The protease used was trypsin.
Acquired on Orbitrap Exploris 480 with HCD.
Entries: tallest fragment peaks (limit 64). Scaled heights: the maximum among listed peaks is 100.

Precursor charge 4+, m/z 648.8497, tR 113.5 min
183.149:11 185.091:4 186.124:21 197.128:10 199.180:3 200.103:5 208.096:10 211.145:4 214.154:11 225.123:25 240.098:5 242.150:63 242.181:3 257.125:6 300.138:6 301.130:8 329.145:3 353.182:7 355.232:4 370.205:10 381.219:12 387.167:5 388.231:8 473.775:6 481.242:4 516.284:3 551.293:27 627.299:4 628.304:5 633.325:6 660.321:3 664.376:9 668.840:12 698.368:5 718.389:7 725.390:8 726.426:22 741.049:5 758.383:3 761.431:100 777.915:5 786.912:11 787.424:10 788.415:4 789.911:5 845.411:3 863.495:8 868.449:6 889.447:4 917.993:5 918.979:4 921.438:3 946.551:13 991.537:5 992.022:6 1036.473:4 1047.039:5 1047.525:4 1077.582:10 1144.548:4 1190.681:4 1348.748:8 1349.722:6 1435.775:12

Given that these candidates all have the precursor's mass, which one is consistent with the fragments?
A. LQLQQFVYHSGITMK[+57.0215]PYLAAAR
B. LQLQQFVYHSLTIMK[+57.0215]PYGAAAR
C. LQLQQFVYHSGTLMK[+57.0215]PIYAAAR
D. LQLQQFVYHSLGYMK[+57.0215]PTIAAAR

LQLQQFVYHSGTLMK[+57.0215]PIYAAAR, candidate C.

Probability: 90%
Peak annotations:
m/z 761.431: y7
m/z 242.150: b2
m/z 551.293: y5
m/z 225.123: b2-NH3
m/z 946.551: y8
m/z 1435.775: y13
m/z 381.219: y7++
m/z 786.912: y14++
m/z 214.154: a2
m/z 183.149: PI-CO internal
m/z 370.205: QLQ internal
m/z 1077.582: y9
m/z 664.376: y6
m/z 1348.748: y12
m/z 388.231: y4
m/z 301.130: YH internal
m/z 718.389: y13++
m/z 868.449: y15++
m/z 473.775: y8++
m/z 257.125: QQ internal
m/z 777.915: y14-H2O++
m/z 991.537: y17++
m/z 917.993: y16++
m/z 1047.039: y18-NH3++
m/z 355.232: b3
m/z 211.145: PI internal
m/z 1190.681: y10
m/z 516.284: PIYAA internal